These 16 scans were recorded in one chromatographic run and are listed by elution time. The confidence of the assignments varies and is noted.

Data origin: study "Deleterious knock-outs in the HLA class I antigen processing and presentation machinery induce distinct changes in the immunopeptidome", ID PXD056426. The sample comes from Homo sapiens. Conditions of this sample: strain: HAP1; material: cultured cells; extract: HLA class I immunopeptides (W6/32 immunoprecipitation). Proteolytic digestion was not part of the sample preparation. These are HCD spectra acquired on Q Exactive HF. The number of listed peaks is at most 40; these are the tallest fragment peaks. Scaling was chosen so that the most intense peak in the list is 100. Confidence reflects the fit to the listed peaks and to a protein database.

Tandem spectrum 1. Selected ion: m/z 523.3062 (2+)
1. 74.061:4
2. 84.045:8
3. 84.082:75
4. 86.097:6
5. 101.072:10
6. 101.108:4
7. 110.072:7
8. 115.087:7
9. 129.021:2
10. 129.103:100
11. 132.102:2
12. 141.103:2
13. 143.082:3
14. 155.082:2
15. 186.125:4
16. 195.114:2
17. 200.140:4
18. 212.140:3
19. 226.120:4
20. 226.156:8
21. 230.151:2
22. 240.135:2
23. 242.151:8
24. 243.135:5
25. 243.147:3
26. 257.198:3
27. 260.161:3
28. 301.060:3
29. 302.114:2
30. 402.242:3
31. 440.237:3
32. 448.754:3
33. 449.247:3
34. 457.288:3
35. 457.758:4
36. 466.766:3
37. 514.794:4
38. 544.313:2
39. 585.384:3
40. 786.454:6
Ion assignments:
y_1 132.102
y_2 260.161
b_2 230.151
b_5 544.313
b_7 786.454
b_8^2 457.758
y_2-H2O 242.151
y_2-NH3 243.135
b_2-H2O 212.140
b_8-H2O^2 448.754
b_8-NH3^2 449.247
a_1 101.108
parent-NH3^2 514.794
immonium T 74.061
immonium Q-NH3 84.045
immonium K-NH3 84.082
immonium L/I 86.097
immonium Q 101.072
Possible sequences:
* KTTNVNKQL (prob. 0.90)
Mods: none
Elemental formula: C44H80N14O15
Precursor error: +4.9 ppm
Matched intensity: 47%
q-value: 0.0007
Neutral mass: 1044.598 Da

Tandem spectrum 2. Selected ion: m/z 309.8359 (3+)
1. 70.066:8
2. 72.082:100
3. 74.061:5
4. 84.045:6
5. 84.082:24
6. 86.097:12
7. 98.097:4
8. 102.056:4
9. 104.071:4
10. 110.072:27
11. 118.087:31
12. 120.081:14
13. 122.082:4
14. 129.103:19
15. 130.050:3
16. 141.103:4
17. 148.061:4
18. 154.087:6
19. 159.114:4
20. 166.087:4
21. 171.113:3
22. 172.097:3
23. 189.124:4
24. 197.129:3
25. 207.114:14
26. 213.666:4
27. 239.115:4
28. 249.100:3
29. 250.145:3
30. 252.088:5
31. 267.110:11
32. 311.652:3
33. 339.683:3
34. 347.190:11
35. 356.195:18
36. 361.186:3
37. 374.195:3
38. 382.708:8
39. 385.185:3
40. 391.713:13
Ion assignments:
y_1 118.087
y_2 189.124
b_2 267.110
y_2-H2O 171.113
b_2-H2O 249.100
b_6-H2O^2 311.652
b_7-H2O^2 361.186
a_2 239.115
immonium V 72.082
immonium T 74.061
immonium E-H2O 84.045
immonium K-NH3 84.082
immonium E 102.056
immonium H 110.072
Possible sequences:
* HETKGSVAV (prob. 0.85)
Mods: none
Elemental formula: C39H66N12O14
Precursor error: +4.0 ppm
Matched intensity: 56%
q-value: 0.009
Neutral mass: 926.486 Da

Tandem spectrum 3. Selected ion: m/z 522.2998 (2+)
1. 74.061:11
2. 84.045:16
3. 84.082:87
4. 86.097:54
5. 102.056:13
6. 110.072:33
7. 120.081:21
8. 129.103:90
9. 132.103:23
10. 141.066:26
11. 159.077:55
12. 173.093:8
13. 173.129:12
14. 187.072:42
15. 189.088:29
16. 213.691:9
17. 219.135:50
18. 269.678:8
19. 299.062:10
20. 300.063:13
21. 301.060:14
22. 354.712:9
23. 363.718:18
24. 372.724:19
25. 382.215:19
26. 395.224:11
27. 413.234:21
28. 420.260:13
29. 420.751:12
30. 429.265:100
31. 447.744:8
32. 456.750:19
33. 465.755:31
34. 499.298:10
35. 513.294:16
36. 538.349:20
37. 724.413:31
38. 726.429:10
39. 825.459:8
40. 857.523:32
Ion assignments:
y_1 132.103
y_2 219.135
y_8 857.523
y_8^2 429.265
b_2 187.072
b_7 724.413
b_8 825.459
b_8^2 413.234
b_9^2 456.750
y_8-H2O^2 420.260
y_8-NH3^2 420.751
b_9-H2O^2 447.744
a_2 159.077
parent-H2O^2 513.294
int. TS 189.088
int. PRVGK 538.349
immonium T 74.061
immonium E-H2O 84.045
immonium K-NH3 84.082
immonium L/I 86.097
immonium E 102.056
Possible sequences:
* GEPRVGKTSL (prob. 0.90)
Mods: none
Elemental formula: C44H78N14O15
Precursor error: +7.6 ppm
Matched intensity: 64%
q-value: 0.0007
Neutral mass: 1042.585 Da

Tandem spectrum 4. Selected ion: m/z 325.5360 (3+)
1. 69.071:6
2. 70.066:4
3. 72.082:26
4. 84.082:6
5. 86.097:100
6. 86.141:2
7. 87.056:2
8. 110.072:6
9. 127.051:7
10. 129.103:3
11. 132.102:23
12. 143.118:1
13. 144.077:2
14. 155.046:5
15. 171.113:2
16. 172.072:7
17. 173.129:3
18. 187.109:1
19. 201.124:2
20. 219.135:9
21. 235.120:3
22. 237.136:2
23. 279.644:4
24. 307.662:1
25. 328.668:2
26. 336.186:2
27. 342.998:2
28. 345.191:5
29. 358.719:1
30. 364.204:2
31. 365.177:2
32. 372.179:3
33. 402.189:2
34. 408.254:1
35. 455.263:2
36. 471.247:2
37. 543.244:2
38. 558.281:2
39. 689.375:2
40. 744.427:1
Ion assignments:
y_1 132.102
b_7 744.427
b_7-NH3^2 364.204
int. AV-CO 143.118
int. AV 171.113
int. VS 187.109
immonium V 72.082
immonium K-NH3 84.082
immonium L/I 86.097
Possible sequences:
* KEKVSTAVL (prob. 0.75)
Neutral mass: 973.586 Da

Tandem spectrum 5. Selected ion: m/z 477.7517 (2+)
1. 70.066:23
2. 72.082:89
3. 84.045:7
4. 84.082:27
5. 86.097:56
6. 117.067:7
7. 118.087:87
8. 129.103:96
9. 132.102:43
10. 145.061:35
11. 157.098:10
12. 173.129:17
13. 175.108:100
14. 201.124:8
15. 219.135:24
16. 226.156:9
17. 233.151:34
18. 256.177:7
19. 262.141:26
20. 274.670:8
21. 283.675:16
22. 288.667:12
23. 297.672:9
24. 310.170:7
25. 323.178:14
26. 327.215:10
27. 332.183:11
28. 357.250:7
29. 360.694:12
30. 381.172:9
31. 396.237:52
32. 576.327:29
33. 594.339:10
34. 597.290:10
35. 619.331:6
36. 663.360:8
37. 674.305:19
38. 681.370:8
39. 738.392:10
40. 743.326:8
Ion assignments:
y_1 132.102
y_2 219.135
y_2-H2O 201.124
immonium Q-NH3 84.045
immonium K-NH3 84.082
immonium L/I 86.097
Possible sequences:
* KAFSQSSSL (prob. 0.75)
* KSFSQSASL (prob. 0.10)
Neutral mass: 953.489 Da

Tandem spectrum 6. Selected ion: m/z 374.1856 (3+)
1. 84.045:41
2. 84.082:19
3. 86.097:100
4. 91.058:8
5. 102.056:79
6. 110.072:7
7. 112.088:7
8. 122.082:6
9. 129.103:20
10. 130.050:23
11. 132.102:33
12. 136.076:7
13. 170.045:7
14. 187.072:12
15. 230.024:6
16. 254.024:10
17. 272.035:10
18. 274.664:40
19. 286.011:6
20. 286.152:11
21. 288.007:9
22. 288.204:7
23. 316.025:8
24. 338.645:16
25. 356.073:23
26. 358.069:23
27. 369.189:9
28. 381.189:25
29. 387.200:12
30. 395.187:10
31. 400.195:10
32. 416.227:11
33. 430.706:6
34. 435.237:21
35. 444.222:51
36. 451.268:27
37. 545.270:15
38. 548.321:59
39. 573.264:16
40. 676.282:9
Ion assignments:
y_1 132.102
b_6 676.282
b_6^2 338.645
b_7^2 395.187
b_8^2 430.706
immonium E-H2O 84.045
immonium L/I 86.097
immonium E 102.056
immonium H 110.072
Possible sequences:
* TEHHNGIAEL (prob. 0.90)
Mods: none
Elemental formula: C47H73N15O17
Precursor error: +3.6 ppm
Matched intensity: 37%
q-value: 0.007
Neutral mass: 1119.535 Da

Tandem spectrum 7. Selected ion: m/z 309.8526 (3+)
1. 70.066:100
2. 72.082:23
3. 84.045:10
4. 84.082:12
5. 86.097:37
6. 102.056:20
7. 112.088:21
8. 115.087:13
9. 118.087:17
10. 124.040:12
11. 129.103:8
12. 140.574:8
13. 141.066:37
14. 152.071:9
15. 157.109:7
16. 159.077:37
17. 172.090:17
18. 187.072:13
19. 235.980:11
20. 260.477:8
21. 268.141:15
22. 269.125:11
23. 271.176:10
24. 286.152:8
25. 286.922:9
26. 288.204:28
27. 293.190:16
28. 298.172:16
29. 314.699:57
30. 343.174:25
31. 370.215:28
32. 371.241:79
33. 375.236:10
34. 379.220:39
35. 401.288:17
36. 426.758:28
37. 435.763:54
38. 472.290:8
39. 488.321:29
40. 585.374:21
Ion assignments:
y_2 288.204
y_3 401.288
y_4 488.321
y_5 585.374
y_5^2 293.190
y_6^2 371.241
y_7^2 435.763
b_2 187.072
b_3 343.174
b_3^2 172.090
y_2-NH3 271.176
y_7-H2O^2 426.758
a_2 159.077
int. ER-H2O 268.141
int. ER 286.152
immonium P 70.066
immonium E-H2O 84.045
immonium L/I 86.097
immonium E 102.056
immonium R-NH3 112.088
Possible sequences:
* GERPSLRL (prob. 0.98)
Mods: none
Elemental formula: C39H70N14O12
Precursor error: +6.7 ppm
Matched intensity: 63%
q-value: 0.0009
Neutral mass: 926.536 Da

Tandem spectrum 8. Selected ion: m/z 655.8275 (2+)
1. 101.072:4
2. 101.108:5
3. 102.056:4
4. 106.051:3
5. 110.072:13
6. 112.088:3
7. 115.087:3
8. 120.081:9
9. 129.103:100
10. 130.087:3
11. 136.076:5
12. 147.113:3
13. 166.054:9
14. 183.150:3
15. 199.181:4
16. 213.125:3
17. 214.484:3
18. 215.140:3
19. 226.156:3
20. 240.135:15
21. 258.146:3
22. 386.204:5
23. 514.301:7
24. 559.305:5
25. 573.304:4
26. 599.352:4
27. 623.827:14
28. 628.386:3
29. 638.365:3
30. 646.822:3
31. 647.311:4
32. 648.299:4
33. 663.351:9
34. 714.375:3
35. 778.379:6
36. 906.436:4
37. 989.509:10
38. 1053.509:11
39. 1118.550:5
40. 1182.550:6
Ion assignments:
y_1 166.054
y_5 663.351
y_6 778.379
y_7 906.436
y_8 1053.509
y_9 1182.550
b_2 258.146
b_5 648.299
b_9^2 573.304
y_5-CH4SO 599.352
y_8-CH4SO 989.509
y_9-CH4SO 1118.550
b_2-H2O 240.135
a_1 101.108
parent-CH4SO^2 623.827
parent-H2O^2 646.822
parent-NH3^2 647.311
immonium Q 101.072
immonium E 102.056
immonium R-NH3 112.088
immonium F 120.081
Possible sequences:
* KEFQDLREVM(ox) (prob. 0.99)
Mods: oxidation on M10
Elemental formula: C56H91N15O19S
Precursor error: +5.2 ppm
Matched intensity: 43%
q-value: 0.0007
Neutral mass: 1309.640 Da

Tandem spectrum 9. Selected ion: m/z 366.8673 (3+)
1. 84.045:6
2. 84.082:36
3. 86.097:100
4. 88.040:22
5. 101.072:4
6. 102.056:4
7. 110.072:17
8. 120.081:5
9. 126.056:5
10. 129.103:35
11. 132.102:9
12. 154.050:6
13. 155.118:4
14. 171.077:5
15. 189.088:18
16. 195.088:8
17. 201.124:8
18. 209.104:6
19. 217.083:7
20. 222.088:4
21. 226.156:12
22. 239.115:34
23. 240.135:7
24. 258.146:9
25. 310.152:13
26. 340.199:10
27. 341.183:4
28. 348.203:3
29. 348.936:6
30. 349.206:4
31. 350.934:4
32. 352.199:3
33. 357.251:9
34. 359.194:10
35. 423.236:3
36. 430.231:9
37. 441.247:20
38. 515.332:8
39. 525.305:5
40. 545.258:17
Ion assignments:
y_1 132.102
y_3 340.199
y_4 441.247
b_2 258.146
b_3 359.194
b_4 430.231
b_5 545.258
y_4-H2O 423.236
b_2-H2O 240.135
b_3-H2O 341.183
int. HA 209.104
int. TH 239.115
int. THA 310.152
int. ITH 352.199
immonium E-H2O 84.045
immonium K-NH3 84.082
immonium L/I 86.097
immonium D 88.040
immonium E 102.056
immonium H 110.072
Possible sequences:
* KETADITHAL (prob. 0.99)
Mods: none
Elemental formula: C47H79N13O17
Precursor error: +7.6 ppm
Matched intensity: 68%
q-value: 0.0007
Neutral mass: 1097.580 Da

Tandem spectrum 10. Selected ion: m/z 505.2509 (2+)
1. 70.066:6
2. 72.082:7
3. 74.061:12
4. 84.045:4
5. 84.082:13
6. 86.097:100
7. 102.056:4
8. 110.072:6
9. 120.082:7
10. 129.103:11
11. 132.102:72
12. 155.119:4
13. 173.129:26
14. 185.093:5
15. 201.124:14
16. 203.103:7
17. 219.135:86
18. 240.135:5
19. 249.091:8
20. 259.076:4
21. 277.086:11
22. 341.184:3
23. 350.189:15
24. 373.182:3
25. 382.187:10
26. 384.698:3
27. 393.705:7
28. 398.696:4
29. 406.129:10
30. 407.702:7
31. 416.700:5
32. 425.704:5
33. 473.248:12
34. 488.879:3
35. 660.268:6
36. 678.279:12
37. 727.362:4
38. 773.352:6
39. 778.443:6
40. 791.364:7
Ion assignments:
y_1 132.102
y_2 219.135
b_2 277.086
b_3 406.129
b_6 678.279
b_7 791.364
y_2-H2O 201.124
b_2-H2O 259.076
b_6-H2O 660.268
b_7-CH4SO 727.362
b_7-H2O 773.352
a_2 249.091
parent-CH4SO^2 473.248
immonium E-H2O 84.045
immonium K-NH3 84.082
immonium L/I 86.097
immonium E 102.056
Possible sequences:
* M(ox)EEKGSISL (prob. 0.99)
Mods: oxidation on M1
Elemental formula: C41H72N10O17S
Precursor error: +7.4 ppm
Matched intensity: 69%
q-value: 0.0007
Neutral mass: 1008.487 Da

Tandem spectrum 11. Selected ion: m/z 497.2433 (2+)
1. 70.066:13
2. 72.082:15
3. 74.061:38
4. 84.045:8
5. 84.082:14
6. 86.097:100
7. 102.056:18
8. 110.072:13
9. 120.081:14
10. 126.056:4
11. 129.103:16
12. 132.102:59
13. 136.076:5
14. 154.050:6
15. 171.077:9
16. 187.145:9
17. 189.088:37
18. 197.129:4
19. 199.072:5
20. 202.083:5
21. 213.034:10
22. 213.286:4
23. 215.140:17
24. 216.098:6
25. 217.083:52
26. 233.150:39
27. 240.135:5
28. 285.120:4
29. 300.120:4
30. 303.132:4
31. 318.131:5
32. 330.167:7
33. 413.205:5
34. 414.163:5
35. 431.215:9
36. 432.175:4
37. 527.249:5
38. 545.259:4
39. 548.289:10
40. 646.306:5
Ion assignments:
y_1 132.102
y_2 233.150
b_2 217.083
b_3 330.167
b_4 431.215
b_5 545.259
y_2-H2O 215.140
y_6-H2O 646.306
b_2-H2O 199.072
b_4-H2O 413.205
b_5-H2O 527.249
a_2 189.088
int. NS 202.083
int. TN 216.098
int. TNS-H2O 285.120
int. SET-H2O 300.120
int. TNS 303.132
int. SET 318.131
int. TNSE 432.175
immonium T 74.061
immonium E-H2O 84.045
immonium L/I 86.097
immonium E 102.056
Possible sequences:
* SEITNSETL (prob. 0.99)
Mods: none
Elemental formula: C40H68N10O19
Precursor error: +5.9 ppm
Matched intensity: 74%
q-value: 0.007
Neutral mass: 992.472 Da

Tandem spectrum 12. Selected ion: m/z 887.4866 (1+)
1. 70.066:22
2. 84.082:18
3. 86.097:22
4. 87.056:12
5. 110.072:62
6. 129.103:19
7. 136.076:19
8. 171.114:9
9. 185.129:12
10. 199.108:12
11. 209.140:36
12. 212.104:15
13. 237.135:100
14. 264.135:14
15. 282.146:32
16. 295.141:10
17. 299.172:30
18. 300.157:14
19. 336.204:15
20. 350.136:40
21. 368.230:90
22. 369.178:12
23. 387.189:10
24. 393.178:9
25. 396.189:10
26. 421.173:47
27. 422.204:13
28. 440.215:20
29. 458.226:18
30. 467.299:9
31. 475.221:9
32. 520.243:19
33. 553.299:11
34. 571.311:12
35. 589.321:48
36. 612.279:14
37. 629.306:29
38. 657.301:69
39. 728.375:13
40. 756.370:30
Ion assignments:
y_6 589.321
b_2 185.129
b_3 299.172
y_6-H2O 571.311
immonium P 70.066
immonium L/I 86.097
immonium N 87.056
Possible sequences:
* LANPTTSAL (prob. 0.90)
Mods: none
Elemental formula: C38H66N10O14
Precursor error: +3.7 ppm
Matched intensity: 16%
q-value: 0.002
Neutral mass: 886.479 Da
Looks chimeric with: GEYAVHVL, charge 1, m/z 887.47; its peaks: b_3 350.136, y_3 368.230, b_4 421.173, y_4 467.299, b_5 520.243, b_6 657.301, b_7 756.370

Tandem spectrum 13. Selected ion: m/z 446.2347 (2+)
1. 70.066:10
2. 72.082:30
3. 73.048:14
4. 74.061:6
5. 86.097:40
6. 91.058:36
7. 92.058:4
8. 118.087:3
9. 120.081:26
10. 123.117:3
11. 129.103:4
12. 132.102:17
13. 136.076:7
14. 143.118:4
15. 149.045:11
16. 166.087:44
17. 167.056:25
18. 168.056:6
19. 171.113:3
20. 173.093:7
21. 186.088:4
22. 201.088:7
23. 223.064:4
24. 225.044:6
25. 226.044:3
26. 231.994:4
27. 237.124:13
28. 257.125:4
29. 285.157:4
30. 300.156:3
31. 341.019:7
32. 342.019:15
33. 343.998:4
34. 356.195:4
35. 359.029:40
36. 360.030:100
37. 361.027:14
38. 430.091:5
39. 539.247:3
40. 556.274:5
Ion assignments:
y_1 166.087
y_2 237.124
b_2 201.088
b_3 300.156
b_6 556.274
b_6-NH3 539.247
a_2 173.093
int. ANA 257.125
int. VAN 285.157
int. VANA 356.195
immonium V 72.082
immonium F 120.081
Possible sequences:
* AEVANAVAF (prob. 0.98)
Mods: none
Elemental formula: C40H62N10O13
Precursor error: +5.7 ppm
Matched intensity: 27%
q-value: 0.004
Neutral mass: 890.455 Da

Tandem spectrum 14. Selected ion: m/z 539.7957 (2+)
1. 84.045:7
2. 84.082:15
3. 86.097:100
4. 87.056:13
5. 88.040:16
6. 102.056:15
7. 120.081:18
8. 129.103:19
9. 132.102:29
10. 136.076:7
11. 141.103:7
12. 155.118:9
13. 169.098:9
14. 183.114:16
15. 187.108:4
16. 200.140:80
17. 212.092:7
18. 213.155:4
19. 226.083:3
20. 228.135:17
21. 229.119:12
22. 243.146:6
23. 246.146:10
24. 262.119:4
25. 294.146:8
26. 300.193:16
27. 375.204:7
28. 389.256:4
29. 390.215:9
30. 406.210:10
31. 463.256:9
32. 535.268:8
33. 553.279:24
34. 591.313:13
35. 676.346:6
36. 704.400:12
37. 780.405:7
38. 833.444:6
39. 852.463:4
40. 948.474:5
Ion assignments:
y_1 132.102
y_2 246.146
b_3 389.256
b_5 591.313
b_6 704.400
b_7 833.444
y_2-H2O 228.135
y_2-NH3 229.119
immonium E-H2O 84.045
immonium K-NH3 84.082
immonium L/I 86.097
immonium N 87.056
immonium D 88.040
immonium E 102.056
immonium F 120.081
Possible sequences:
* KLFSDIENI (prob. 0.99)
Mods: none
Elemental formula: C49H79N11O16
Precursor error: +5.8 ppm
Matched intensity: 50%
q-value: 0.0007
Neutral mass: 1077.577 Da

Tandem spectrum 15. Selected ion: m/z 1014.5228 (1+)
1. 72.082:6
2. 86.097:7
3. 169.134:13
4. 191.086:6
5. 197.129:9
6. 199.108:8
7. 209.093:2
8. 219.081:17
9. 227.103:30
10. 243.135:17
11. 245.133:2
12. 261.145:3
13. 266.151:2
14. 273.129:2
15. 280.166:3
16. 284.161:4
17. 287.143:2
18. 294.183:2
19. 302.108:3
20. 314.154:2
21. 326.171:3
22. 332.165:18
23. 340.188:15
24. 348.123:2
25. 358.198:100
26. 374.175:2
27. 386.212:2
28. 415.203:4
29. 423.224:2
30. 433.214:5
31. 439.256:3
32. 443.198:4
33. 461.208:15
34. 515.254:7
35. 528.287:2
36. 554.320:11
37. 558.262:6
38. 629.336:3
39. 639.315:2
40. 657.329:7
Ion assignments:
y_2 261.145
y_3 358.198
y_5 554.320
b_2 219.081
b_3 332.165
b_4 461.208
b_5 558.262
b_6 657.329
y_2-H2O 243.135
y_3-H2O 340.188
y_4-H2O 439.256
b_4-H2O 443.198
b_6-H2O 639.315
a_2 191.086
a_4 433.214
a_6 629.336
int. PV-CO 169.134
int. PV 197.129
int. EP-CO 199.108
int. EP-H2O 209.093
int. EP 227.103
int. ML 245.133
int. PVP 294.183
int. EPV 326.171
int. MLE 374.175
int. EPVP 423.224
immonium V 72.082
immonium L/I 86.097
Possible sequences:
* SMLEPVPEL (prob. 0.99)
Mods: none
Elemental formula: C45H75N9O15S
Precursor error: +5.1 ppm
Matched intensity: 90%
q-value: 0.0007
Neutral mass: 1013.516 Da

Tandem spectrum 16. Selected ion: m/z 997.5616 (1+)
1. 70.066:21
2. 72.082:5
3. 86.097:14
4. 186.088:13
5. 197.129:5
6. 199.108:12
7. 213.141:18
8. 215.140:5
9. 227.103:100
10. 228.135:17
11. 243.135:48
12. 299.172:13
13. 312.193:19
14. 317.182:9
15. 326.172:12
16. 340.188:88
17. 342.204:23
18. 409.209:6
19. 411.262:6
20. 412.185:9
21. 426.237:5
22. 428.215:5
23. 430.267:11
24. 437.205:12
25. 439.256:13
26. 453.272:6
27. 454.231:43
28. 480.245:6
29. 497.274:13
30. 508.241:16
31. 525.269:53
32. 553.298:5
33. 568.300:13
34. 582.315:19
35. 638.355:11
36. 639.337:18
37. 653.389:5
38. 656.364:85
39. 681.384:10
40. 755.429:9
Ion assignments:
y_3 317.182
y_4 430.267
y_6 656.364
y_7 755.429
b_2 243.135
b_3 342.204
b_4 439.256
b_5 568.300
b_6 681.384
y_3-H2O 299.172
y_6-H2O 638.355
y_6-NH3 639.337
a_2 215.140
a_4 411.262
a_6 653.389
int. EVP 326.172
int. PEI 340.188
int. EINA 428.215
int. PEIN 454.231
int. PEINA 525.269
immonium P 70.066
immonium V 72.082
immonium L/I 86.097
Possible sequences:
* LEVPEINAL (prob. 0.99)
Mods: none
Elemental formula: C45H76N10O15
Precursor error: +5.2 ppm
Matched intensity: 65%
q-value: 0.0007
Neutral mass: 996.554 Da